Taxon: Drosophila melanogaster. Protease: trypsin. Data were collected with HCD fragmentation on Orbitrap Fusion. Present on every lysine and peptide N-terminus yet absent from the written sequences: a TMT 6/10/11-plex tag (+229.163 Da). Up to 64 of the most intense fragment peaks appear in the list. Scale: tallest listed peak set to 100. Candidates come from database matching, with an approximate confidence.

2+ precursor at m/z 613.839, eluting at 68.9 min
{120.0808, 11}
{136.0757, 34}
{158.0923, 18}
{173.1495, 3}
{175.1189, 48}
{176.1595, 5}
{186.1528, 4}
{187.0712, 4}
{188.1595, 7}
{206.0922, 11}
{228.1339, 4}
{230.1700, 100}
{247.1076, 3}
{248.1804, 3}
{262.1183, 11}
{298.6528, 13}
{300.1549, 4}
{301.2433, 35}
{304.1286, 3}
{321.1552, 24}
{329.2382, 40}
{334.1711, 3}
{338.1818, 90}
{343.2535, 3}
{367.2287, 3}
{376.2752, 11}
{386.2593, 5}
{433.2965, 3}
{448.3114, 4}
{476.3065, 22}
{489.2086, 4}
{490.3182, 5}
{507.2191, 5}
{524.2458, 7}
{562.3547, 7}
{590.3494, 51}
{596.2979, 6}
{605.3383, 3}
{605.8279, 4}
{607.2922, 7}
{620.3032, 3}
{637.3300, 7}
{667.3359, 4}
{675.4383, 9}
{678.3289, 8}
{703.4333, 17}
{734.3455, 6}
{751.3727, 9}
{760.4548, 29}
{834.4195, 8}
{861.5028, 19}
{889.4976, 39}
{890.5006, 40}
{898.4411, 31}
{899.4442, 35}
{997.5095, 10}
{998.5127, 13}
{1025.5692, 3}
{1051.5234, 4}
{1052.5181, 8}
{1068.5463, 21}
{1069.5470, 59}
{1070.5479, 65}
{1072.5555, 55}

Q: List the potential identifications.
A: VFNLGEYR
Probability: 99%
Alternative assignments: none in contention

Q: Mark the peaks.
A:
| m/z | ion |
|---|---|
| 230.1700 | tag ion |
| 338.1818 | y2 |
| 590.3494 | b3 |
| 175.1189 | y1 |
| 329.2382 | b1 |
| 890.5006 | b6 isotope |
| 889.4976 | b6 |
| 899.4442 | y7 isotope |
| 301.2433 | a1 |
| 136.0757 | immonium Y |
| 898.4411 | y7 |
| 760.4548 | b5 |
| 321.1552 | y2-NH3 |
| 476.3065 | b2 |
| 861.5028 | a6 |
| 158.0923 | y1-NH3 |
| 703.4333 | b4 |
| 262.1183 | FN internal |
| 120.0808 | immonium F |
| 675.4383 | a4 |
| 751.3727 | y6 |
| 562.3547 | a3 |
| 524.2458 | y4 |
| 637.3300 | y5 |
| 734.3455 | y6-NH3 |
| 507.2191 | y4-NH3 |
| 187.0712 | GE internal |
| 448.3114 | a2 |
| 228.1339 | NL internal |
| 300.1549 | LGE internal |
| 620.3032 | y5-NH3 |

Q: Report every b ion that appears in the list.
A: b1, b2, b3, b4, b5 and b6.

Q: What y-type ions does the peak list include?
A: y1, y2, y4, y5, y6 and y7.